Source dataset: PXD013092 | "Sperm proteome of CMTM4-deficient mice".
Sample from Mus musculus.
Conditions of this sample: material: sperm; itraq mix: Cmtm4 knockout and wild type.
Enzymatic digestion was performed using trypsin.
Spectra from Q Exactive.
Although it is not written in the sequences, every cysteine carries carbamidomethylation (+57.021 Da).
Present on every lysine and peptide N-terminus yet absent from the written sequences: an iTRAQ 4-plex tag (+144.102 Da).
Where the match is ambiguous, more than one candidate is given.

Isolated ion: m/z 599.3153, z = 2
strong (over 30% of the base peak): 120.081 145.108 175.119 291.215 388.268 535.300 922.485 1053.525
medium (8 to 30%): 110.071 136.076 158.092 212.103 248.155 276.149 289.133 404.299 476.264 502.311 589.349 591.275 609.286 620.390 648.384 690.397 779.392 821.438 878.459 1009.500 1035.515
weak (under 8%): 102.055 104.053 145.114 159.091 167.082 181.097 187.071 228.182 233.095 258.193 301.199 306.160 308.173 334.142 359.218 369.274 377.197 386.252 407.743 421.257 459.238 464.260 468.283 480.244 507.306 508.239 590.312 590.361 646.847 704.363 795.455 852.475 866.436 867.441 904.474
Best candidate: MTMTLGLMR
Reliability: near certain, 99%
PTMs: only the fixed ones | Monoisotopic mass: 1196.6201 Da | Share of listed intensity explained: 38% | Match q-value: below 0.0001 | From protein: Tektin-like protein 1 (Tektl1, Q9D4K7) | Protein positions: 350-358 | Order not fixed by the main ion series: none
Fragment annotation: 104.053 = immonium M | 145.108 = cleaved tag | 158.092 = y1-NH3 | 175.119 = y1 | 248.155 = a1 | 276.149 = b1 | 289.133 = y2-NH3 | 306.160 = y2 | 334.142 = internal-TMT | 377.197 = b2 | 459.238 = y4-NH3 | 476.264 = y4 | 480.244 = a3 | 508.239 = b3 | 589.349 = y5 | 590.312 = prec-H2O²⁺ | 591.275 = b4-H2O | 609.286 = b4 | 690.397 = y6 | 704.363 = b5-H2O | 779.392 = b6 | 821.438 = y7 | 904.474 = y8-H2O | 922.485 = y8